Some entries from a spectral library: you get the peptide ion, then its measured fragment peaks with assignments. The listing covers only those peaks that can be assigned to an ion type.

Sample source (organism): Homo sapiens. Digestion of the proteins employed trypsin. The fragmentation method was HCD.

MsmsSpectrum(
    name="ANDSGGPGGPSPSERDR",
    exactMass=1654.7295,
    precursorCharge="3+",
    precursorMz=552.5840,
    mzs=np.array([158.092,169.061,175.119,186.087,230.077,284.087,301.114,371.118,380.191,472.233,500.743,529.252,569.272,577.781,597.781,606.292,634.803,669.316,669.812,678.319,726.825,727.329,735.832,792.856]),
    intensities=np.array([8,29,27,46,11,10,16,5,4,15,14,14,9,70,5,40,100,4,4,87,8,8,88,7]),
    label=["a2","b2-NH3","y1","b2","int. ND","b3-NH3","b3","b4-NH3","y6++","y8++","y9++","y10++","y11-NH3++","y11++","y12-NH3++","y12++","y13++","y14-H2O++","y14-NH3++","y14++","y15-H2O++","y15-H2O++ iso1","y15++","y16++"]
)
Probability: 99%

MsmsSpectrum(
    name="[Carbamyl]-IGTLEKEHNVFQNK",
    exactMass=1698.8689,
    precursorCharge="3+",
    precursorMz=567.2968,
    mzs=np.array([120.081,129.102,130.086,147.113,157.097,187.144,214.118,215.139,244.129,261.156,371.204,372.186,389.216,536.282,572.298,635.350,636.817,693.360,743.888,749.394,763.391,772.395,886.448,1015.496]),
    intensities=np.array([7,100,7,13,13,6,6,6,6,18,6,10,6,14,8,5,8,12,7,10,10,35,13,7]),
    label=["F immonium","a1","y1-NH3","y1","b1","int. TL-CO","b2","int. TL","y2-NH3","y2","y3-H2O","y3-NH3","y3","y4","y9++","y5","y10++","y11++","y12++","y6","y13-H2O++","y13++","y7","y8"]
)
Probability: 99%

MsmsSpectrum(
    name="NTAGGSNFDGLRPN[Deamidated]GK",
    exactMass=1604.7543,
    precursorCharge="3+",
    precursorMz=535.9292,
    mzs=np.array([120.082,129.103,186.125,188.104,198.089,199.073,204.136,216.100,327.217,398.206,416.217,572.319,660.327,695.844,742.427,857.454,1004.523]),
    intensities=np.array([40,37,15,41,17,28,67,74,16,17,43,26,25,15,100,51,27]),
    label=["F immonium","y1-H2O","y2-H2O","a2","b2-H2O","b2-NH3","y2","b2","int. GLR","y4-H2O","y4","y5","y13++","y14++","y7","y8","y9"]
)
Probability: 99%

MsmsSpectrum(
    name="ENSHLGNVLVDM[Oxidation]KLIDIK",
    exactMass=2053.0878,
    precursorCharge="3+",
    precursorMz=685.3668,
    mzs=np.array([129.102,130.087,147.113,260.196,417.202,438.765,468.183,581.270,679.365,679.700,734.319,752.335,831.432,833.380,851.397,888.946,889.446,897.952,927.545,964.481,991.543,1090.615]),
    intensities=np.array([34,8,38,100,7,14,16,16,16,26,7,15,7,27,38,8,17,16,7,17,20,13]),
    label=["y1-H2O","y1-NH3","y1","y2","b8-H2O++","y7++","b4","b5","p-H2O+++","p-NH3+++","b7-H2O","b7","b15-H2O++","b8-H2O","b8","b16-H2O++","b16-NH3++","b16++","y8-CH4SO","b9","y8","y9"]
)
Probability: 99%

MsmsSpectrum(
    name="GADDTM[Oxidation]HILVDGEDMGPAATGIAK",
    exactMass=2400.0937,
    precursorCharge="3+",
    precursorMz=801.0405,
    mzs=np.array([129.102,147.113,187.072,218.149,244.092,302.097,364.718,388.253,393.228,417.123,489.302,560.334,631.377,728.427,785.451,857.341,916.492,970.430,1031.520,1069.496,1184.530,1485.605]),
    intensities=np.array([5,14,4,6,5,16,47,12,11,19,14,23,14,70,100,19,27,30,22,27,5,11]),
    label=["y1-H2O","y1","int. AD","y2","b3","int. ADD","y8++","y4","y9++","int. DGED","y5","y6","y7","y8","y9","b8","y10","b9","y11","b10","b11","b14"]
)
Probability: 99%